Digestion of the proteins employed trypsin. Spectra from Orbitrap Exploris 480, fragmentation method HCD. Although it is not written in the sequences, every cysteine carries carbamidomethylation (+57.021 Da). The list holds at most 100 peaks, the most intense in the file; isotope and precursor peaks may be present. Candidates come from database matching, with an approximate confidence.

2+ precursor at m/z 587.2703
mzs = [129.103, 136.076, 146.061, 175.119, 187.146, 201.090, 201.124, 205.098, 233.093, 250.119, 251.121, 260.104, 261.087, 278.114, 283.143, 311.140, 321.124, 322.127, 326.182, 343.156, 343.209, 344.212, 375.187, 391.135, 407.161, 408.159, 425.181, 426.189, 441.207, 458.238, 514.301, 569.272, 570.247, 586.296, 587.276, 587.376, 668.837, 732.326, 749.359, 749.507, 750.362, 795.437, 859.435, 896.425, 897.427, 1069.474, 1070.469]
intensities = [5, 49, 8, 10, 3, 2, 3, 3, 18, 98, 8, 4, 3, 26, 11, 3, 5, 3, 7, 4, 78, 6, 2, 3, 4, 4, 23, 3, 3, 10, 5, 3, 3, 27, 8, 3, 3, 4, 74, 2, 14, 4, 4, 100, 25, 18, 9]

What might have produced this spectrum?
- NYFYQDPAR | 0.99

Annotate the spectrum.
immonium Y	136.08
y1	175.12
a2	250.12
a2 M+1	251.12
b2-18	260.10
b2-17	261.09
b2	278.11
int(YF-28)	283.14
int(YF)	311.14
y3-17	326.18
y3	343.21
y3 M+1	344.21
y6^2+	375.19
b3-17	408.16
b3	425.18
b3 M+1	426.19
y4-17	441.21
y4	458.24
y5-17	569.27
y6-17	732.33
y6	749.36
y6 M+1	750.36
y7	896.43
y7 M+1	897.43

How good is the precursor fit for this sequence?
The calculated m/z comes out at 587.2698, for an error of +0.8 ppm.

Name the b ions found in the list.
b2 and b3.

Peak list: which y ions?
y1, y3, y4, y6 and y7.

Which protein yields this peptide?
Laminin subunit beta-1 (RvY_04999-1, A0A1D1V080, Ramazzottius varieornatus), residues 379 to 387.